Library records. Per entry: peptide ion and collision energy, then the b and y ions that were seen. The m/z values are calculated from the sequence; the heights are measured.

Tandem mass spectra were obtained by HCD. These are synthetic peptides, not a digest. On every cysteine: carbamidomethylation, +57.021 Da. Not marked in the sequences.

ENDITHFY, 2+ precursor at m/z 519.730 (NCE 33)
```
{182.081, 33} = y1
{244.093, 6} = b2
{329.150, 24} = y2
{340.674, 2} = y5^2
{359.120, 9} = b3
{466.208, 53} = y3
{567.256, 100} = y4
{680.340, 19} = y5
{710.310, 2} = b6
{795.367, 28} = y6
{909.410, 6} = y7
```

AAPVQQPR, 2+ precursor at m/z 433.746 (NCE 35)
```
{143.081, 9} = b2
{175.119, 6} = y1
{240.134, 2} = b3
{272.172, 14} = y2
{314.182, 1} = y5^2
{362.709, 37} = y6^2
{400.230, 16} = y3
{528.289, 100} = y4
{627.357, 52} = y5
{724.410, 36} = y6
```

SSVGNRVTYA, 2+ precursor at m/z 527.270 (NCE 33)
```
{175.071, 26} = b2
{253.118, 41} = y2
{274.140, 2} = b3
{301.156, 2} = b6^2
{331.161, 2} = b4
{354.166, 3} = y3
{401.214, 3} = b8^2
{440.238, 5} = y8^2
{482.746, 1} = b9^2
{601.305, 12} = b6
{609.336, 7} = y5
{700.374, 11} = b7
{723.378, 12} = y6
{780.400, 100} = y7
{801.421, 36} = b8
{879.468, 34} = y8
{964.485, 3} = b9
{966.500, 3} = y9
```

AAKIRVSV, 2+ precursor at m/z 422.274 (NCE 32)
```
{118.086, 7} = y1
{143.081, 19} = b2
{205.118, 9} = y2
{270.684, 7} = b5^2
{271.176, 3} = b3
{304.187, 1} = y3
{320.219, 2} = b6^2
{351.237, 52} = y6^2
{363.735, 5} = b7^2
{384.261, 5} = b4
{386.756, 39} = y7^2
{460.288, 28} = y4
{540.362, 4} = b5
{573.372, 100} = y5
{639.430, 2} = b6
{701.467, 54} = y6
{726.462, 2} = b7
{772.504, 12} = y7
```

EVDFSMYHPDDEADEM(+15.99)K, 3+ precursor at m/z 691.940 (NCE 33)
```
{147.113, 15} = y1
{229.118, 15} = b2
{294.148, 25} = y2
{344.145, 7} = b3
{423.191, 13} = y3
{491.214, 21} = b4
{533.206, 10} = y9^2
{538.218, 7} = y4
{601.735, 25} = y10^2
{609.255, 9} = y5
{683.267, 8} = y11^2
{738.297, 6} = y6
{748.787, 15} = y12^2
{792.303, 54} = y13^2
{853.324, 8} = y7
{865.837, 14} = y14^2
{923.351, 21} = y15^2
{968.351, 7} = y8
{1065.404, 100} = y9
{1202.463, 12} = y10
{1365.526, 2} = y11
```